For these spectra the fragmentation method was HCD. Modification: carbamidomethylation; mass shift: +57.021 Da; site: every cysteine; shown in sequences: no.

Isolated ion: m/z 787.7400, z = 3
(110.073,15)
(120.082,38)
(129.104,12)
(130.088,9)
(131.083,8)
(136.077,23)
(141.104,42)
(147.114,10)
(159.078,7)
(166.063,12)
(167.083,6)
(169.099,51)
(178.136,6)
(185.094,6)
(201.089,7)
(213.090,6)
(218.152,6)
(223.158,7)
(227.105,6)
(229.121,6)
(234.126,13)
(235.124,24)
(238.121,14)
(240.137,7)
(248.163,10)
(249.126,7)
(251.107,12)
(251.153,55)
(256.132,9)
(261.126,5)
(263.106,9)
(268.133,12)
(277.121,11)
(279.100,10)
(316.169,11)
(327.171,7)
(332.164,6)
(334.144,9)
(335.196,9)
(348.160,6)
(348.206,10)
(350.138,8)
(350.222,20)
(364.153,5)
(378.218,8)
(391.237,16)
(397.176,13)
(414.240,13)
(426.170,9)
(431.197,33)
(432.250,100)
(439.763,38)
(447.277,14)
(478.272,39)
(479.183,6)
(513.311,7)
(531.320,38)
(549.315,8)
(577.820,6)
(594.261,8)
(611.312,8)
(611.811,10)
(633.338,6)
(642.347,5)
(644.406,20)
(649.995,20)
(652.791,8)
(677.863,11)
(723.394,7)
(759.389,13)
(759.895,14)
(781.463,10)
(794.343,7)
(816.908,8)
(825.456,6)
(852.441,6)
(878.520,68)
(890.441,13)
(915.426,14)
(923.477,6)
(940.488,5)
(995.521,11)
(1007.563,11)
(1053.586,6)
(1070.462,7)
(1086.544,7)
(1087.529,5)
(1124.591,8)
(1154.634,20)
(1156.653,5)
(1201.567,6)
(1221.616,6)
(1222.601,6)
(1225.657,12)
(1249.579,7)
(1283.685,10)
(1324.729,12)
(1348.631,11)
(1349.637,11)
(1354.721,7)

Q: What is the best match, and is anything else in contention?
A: {"VRASPAFDYAEFEPHIVPSTK": "99%"}

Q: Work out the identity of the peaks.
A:
147.114	y1
248.163	y2
335.196	y3
432.250	y4
531.320	y5
644.406	y6
781.463	y7
391.237	y7(2+)
878.520	y8
439.763	y8(2+)
1007.563	y9
1154.634	y10
577.820	y10(2+)
1283.685	y11
642.347	y11(2+)
1354.721	y12
677.863	y12(2+)
759.389	y13(2+)
816.908	y14(2+)
890.441	y15(2+)
129.104	y1-H2O
130.088	y1-NH3
414.240	y4-H2O
513.311	y5-H2O
633.338	y11-H2O(2+)
238.121	int ASP-H2O
256.132	int ASP
316.169	int PAF
327.171	int ASPA
334.144	int AFD
348.160	int AEF
348.206	int PHI
350.138	int DYA
350.222	int HIV
364.153	int YAE
426.170	int FDY
431.197	int PAFD
447.277	int PHIV
479.183	int DYAE
594.261	int PAFDY
110.073	Imm-H
120.082	Imm-F
136.077	Imm-Y
759.895	y13(2+)+i

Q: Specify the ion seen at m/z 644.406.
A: The ion at m/z 644.406 is y6, corresponding to the last 6 residues (IVPSTK), charge 1+.

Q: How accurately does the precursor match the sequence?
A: The calculated value is m/z 787.7340, and the resulting error is +7.6 ppm.

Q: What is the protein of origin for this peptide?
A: Surfeit locus protein 2 (SURF2, Q15527), residues 56 to 76.

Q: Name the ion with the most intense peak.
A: That peak, m/z 432.250, is y4: the last 4 residues (PSTK), charge 1+.